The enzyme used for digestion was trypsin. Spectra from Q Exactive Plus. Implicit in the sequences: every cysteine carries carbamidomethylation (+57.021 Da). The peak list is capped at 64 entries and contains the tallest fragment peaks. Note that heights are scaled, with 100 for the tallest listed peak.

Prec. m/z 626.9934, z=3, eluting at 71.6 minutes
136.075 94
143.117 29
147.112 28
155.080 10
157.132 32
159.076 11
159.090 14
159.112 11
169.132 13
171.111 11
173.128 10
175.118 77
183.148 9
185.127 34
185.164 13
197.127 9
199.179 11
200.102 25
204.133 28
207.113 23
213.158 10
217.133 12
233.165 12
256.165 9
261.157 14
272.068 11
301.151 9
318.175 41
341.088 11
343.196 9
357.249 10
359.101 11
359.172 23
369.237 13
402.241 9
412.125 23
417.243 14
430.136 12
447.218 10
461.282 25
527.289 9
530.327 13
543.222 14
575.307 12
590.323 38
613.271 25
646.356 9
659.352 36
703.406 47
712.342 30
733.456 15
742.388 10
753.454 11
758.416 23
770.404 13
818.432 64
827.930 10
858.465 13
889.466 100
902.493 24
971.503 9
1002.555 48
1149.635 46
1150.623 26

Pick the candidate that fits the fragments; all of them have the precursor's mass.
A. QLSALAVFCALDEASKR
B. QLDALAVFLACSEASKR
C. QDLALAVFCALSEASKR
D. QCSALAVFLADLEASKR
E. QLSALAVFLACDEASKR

D: QCSALAVFLADLEASKR. How many b and y ions does each candidate match? 5 for A, 4 for B, 5 for C, 9 for D and 3 for E.

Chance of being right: 90%
Ions assigned: y1 = 175.12, int. ALA = 256.17, b2-NH3 = 272.07, y6-H2O²⁺ = 343.20, b3-NH3 = 359.10, b4-NH3 = 430.14, int. FLAD = 447.22, y4 = 461.28, b5-NH3 = 543.22, y10²⁺ = 575.31, y5 = 590.32, b6-H2O = 613.27, y6 = 703.41, b7-H2O = 712.34, y7 = 818.43, y8 = 889.47, y9 = 1002.56, y10 = 1149.64